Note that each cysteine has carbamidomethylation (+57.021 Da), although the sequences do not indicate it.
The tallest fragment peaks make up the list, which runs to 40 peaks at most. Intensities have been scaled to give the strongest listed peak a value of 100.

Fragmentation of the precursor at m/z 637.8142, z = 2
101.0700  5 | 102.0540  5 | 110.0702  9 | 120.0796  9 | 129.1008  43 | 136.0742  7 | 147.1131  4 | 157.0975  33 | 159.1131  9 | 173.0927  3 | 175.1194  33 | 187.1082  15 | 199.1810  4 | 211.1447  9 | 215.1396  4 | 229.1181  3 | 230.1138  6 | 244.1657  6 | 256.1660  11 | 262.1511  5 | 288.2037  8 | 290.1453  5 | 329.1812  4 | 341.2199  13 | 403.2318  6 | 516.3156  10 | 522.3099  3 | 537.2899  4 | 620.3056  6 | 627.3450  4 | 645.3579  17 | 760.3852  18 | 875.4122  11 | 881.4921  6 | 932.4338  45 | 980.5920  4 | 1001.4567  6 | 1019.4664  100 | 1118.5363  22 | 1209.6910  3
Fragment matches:
* 102.0540 = immonium E
* 129.1008 = a2
* 157.0975 = b2
* 159.1131 = VS-CO internal
* 175.1194 = y1
* 187.1082 = VS internal
* 229.1181 = LD internal
* 256.1660 = b3
* 290.1453 = y2
* 403.2318 = y3
* 516.3156 = y4
* 627.3450 = y5-H2O
* 645.3579 = y5
* 760.3852 = y6
* 875.4122 = y7
* 932.4338 = y8
* 1001.4567 = y9-H2O
* 1019.4664 = y9
* 1118.5363 = y10
Suggested sequence: GVVSGDDELLDR (99%)
Elemental formula: C52H87N15O22
Mass error: -0.9 ppm
Matched intensity: 76%
Backbone bonds with an ion: 10 of 11
Protein: Argininosuccinate synthase (argG2, A0ABY3ZE20)
Protein positions: 468-479

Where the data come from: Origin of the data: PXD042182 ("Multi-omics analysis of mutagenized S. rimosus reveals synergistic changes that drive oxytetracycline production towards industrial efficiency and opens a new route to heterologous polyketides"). Biological source: Streptomyces rimosus subsp. rimosus. The protease here was trypsin. Which instrument? Q Exactive HF. Peaks come from MaxQuant's processed lists, in which most multiply charged fragments are given as 1+.